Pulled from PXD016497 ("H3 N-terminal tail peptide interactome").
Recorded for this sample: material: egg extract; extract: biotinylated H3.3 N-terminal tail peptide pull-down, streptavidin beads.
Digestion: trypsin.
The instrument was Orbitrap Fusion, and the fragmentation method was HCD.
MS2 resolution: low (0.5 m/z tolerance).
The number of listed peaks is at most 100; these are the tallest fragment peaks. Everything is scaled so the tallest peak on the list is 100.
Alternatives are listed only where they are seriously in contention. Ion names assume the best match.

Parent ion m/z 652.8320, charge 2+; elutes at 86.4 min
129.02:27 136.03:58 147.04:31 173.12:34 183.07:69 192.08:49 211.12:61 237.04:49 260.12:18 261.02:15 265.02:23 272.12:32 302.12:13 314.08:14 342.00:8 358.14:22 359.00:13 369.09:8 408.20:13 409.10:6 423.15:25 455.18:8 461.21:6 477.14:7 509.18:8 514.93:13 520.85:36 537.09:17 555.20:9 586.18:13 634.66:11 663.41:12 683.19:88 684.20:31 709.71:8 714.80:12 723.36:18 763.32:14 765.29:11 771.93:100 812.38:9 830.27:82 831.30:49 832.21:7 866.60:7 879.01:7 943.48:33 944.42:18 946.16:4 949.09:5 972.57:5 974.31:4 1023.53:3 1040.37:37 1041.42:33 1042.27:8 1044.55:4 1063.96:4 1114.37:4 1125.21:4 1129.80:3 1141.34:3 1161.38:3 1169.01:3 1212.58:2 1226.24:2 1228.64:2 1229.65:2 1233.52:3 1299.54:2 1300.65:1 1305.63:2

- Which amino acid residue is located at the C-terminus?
  Lysine, symbol K.

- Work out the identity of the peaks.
  147.04  y1
423.15  y3
586.18  y4
683.19  y5
342.00  y5 2+
830.27  y6
943.48  y7
1040.37  y8
520.85  y8 2+
265.02  b2
129.02  y1-H2O
812.38  y6-H2O
1023.53  y8-NH3
237.04  a2
684.20  y5 M+1
831.30  y6 M+1
944.42  y7 M+1

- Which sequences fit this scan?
    YTPLFPYFEK: 99%

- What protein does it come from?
  Isoleucine--tRNA ligase, cytoplasmic (iars1.S, Q6P284), residues 289 to 298; number of other genes with the same peptide: 1.